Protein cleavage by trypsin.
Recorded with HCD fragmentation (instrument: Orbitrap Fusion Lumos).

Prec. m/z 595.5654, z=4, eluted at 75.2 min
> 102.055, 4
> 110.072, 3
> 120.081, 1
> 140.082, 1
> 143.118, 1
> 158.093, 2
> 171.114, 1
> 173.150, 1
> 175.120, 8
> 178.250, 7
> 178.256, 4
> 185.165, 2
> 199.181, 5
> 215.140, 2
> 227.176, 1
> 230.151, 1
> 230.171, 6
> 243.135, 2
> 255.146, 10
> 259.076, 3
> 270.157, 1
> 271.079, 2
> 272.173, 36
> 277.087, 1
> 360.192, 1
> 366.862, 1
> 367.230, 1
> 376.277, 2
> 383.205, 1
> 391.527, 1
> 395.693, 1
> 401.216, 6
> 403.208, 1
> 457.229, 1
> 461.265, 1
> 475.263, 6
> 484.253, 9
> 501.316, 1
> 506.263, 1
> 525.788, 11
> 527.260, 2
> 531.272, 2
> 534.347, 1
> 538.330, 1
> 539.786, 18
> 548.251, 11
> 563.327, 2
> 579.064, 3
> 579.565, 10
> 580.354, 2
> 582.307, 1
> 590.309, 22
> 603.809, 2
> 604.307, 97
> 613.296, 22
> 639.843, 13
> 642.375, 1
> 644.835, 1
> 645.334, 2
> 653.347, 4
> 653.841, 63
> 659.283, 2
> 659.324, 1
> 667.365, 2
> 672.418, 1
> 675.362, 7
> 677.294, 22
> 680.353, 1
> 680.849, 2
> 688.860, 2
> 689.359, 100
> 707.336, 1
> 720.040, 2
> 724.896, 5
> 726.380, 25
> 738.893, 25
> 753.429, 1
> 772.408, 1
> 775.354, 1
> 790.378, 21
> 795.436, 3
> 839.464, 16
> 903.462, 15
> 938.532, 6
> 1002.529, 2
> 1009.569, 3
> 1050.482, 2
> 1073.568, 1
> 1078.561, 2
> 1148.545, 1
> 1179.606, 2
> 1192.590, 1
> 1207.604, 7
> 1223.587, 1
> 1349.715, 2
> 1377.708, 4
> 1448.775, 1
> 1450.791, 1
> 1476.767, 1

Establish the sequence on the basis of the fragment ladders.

The neutral mass calculated from the precursor m/z 595.5654 and charge 4+ is 2378.232 Da.

y series, C-terminal end first, starting from the mass of water plus a proton (19.018):
y1 175.120: +156.102 = R
y2 272.173: +97.053 = P
y3 401.216: +129.043 = E
y4 548.251: +147.035 = M(+15.99)
y5 677.294: +129.043 = E
y6 790.378: +113.084 = L/I
y7 903.462: +113.084 = L/I
y8 1002.529: +99.067 = V
y9 1073.568: +71.039 = A
The whole peptide (MH+) lies 1305.67 above the last y ion, matching a gap (residues unknown)

For the b series, read from the N-terminus and start from a proton (1.007):
b1 367.230: +366.223 = H with the terminal +229.16
b3 580.354: +213.124 = possibly G + R, or N + V (order not shown)
b? 1078.561: +498.207 = a gap (residues unknown)
b? 1207.604: +129.043 = E
b? 1377.708: +170.104 = possibly A + V, or G + L/I (order not shown)
b? 1476.767: +99.059 = V

The complement of y 1073.568 lies 99.08 from b 1207.604: V

Partial sequence: (tmt)-H[gap 213.124][gap 498.207]EVAVLLEM(ox)EPR. L = Leu or Ile.

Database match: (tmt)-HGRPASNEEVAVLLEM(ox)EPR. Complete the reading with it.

213.124 Da is GR, whose residues add up to 213.123.
498.207 Da is PASNE, whose residues add up to 498.207.
Peptide mass: 2378.222 Da (calculated).

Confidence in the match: 99%
Fragment annotation:
m/z 175.120: y1
m/z 272.173: y2
m/z 401.216: y3
m/z 548.251: y4
m/z 677.294: y5
m/z 790.378: y6
m/z 395.693: y6 2+
m/z 903.462: y7
m/z 1002.529: y8
m/z 1073.568: y9
m/z 367.230: b1
m/z 580.354: b3
m/z 475.263: b7 2+
m/z 1078.561: b8
m/z 539.786: b8 2+
m/z 360.192: b8 3+
m/z 1207.604: b9
m/z 604.307: b9 2+
m/z 403.208: b9 3+
m/z 653.841: b10 2+
m/z 1377.708: b11
m/z 689.359: b11 2+
m/z 1476.767: b12
m/z 738.893: b12 2+
m/z 795.436: b13 2+
m/z 158.093: y1-NH3
m/z 255.146: y2-NH3
m/z 383.205: y3-H2O
m/z 484.253: y4-CH4SO
m/z 613.296: y5-CH4SO
m/z 659.283: y5-H2O
m/z 726.380: y6-CH4SO
m/z 839.464: y7-CH4SO
m/z 938.532: y8-CH4SO
m/z 1009.569: y9-CH4SO
m/z 563.327: b3-NH3
m/z 531.272: b8-NH3 2+
m/z 644.835: b10-H2O 2+
m/z 645.334: b10-NH3 2+
m/z 680.353: b11-H2O 2+
m/z 680.849: b11-NH3 2+
m/z 1179.606: a9
m/z 1349.715: a11
m/z 1448.775: a12
m/z 579.565: prec-CH4SO 4+
m/z 143.118: internal VA-CO
m/z 171.114: internal VA
m/z 199.181: internal LL-CO
m/z 215.140: internal LE-CO
m/z 227.176: internal LL
m/z 243.135: internal LE
m/z 259.076: internal EM(ox)-H2O
m/z 277.087: internal EM(ox)
m/z 102.055: Imm-E
m/z 110.072: Imm-H
m/z 230.171: tag ion